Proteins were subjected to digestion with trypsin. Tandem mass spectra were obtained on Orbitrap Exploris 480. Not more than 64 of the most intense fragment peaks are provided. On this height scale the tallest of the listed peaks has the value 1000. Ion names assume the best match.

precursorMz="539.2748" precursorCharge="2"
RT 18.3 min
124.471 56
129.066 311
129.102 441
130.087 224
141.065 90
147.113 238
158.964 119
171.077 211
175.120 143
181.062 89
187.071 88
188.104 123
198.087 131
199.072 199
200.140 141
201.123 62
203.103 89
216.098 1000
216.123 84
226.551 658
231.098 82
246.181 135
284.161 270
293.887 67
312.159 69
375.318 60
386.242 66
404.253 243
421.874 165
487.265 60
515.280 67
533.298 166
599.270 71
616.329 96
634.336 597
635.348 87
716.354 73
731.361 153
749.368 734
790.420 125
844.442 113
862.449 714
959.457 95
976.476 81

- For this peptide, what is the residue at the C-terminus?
  That is lysine (K).

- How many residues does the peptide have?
  The peptide has 10 residues.

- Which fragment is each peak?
  147.113: y1, 246.181: y2, 404.253: y4, 533.298: y5, 634.336: y6, 749.368: y7, 862.449: y8, 976.476: y9, 216.098: b2, 129.102: y1-H2O, 130.087: y1-NH3, 386.242: y4-H2O, 515.280: y5-H2O, 616.329: y6-H2O, 731.361: y7-H2O, 844.442: y8-H2O, 959.457: y9-NH3, 198.087: b2-H2O, 199.072: b2-NH3, 312.159: b3-NH3, 188.104: a2, 187.071: EG internal, 201.123: TV internal, 203.103: TE-CO internal, 231.098: TE internal

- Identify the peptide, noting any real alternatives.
  TNLDTEGTVK [confident, 99%]

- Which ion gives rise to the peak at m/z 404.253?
  The annotation at m/z 404.253 is y4, which stands for the last 4 residues (GTVK), charge 1+.

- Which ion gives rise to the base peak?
  Peak at m/z 216.098, assigned b2: the first 2 residues (TN), charge 1+.

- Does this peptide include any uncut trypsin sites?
  No site was missed.

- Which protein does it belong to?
  Dihydrolipoyl dehydrogenase (FOMPIDRAFT_1026419, S8DJU4, Fomitopsis schrenkii), residues 427 to 436; the same sequence is also encoded elsewhere (other genes: 1).